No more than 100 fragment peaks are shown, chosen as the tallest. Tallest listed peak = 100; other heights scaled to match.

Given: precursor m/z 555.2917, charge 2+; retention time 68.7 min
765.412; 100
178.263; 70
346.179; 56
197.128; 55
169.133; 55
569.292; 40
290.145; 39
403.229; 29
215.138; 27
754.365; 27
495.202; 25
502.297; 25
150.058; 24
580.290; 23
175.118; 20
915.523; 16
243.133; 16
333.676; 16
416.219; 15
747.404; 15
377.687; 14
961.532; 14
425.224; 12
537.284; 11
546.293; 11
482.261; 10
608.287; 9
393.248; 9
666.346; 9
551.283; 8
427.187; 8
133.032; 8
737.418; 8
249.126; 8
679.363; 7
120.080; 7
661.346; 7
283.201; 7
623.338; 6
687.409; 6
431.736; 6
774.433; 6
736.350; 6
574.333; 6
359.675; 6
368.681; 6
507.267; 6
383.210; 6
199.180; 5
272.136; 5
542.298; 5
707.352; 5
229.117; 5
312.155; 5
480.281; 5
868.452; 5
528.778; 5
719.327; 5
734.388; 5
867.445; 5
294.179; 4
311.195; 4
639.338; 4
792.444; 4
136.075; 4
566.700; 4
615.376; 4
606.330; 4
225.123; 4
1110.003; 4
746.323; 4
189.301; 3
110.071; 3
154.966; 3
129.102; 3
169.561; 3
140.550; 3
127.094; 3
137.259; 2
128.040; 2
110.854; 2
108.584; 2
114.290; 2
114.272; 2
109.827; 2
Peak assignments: y1 +R 175.118, y2 +D 290.145, y3 +L 403.229, y4 +V 502.297, y5 +L 615.376, y6 +D[Cation:Al] 754.365, y6²⁺ 377.687, y7 +I 867.445, b2 +EI 243.133, b4 +ID[Cation:Al] 495.202, b5 +L 608.287, b6 +V 707.352, y2-H2O 272.136, y6-H2O 736.350, y6-H2O²⁺ 368.681, y7-H2O²⁺ 425.224, y8-NH3²⁺ 482.261, b2-H2O 225.123, a2 215.138, a5 580.290, a6 679.363, y7 iso1 868.452
ID: EIIDLVLDR + an aluminium ion in place of three protons (+23.958 Da) (site open)
Match confidence: 90%
Other contenders: n/a

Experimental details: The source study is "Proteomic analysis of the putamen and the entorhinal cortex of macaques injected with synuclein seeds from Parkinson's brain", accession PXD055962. Experimental condition: organism: Papio (baboon). The proteins underwent trypsin digestion. Fragmentation by HCD; spectra measured on Orbitrap Fusion Lumos.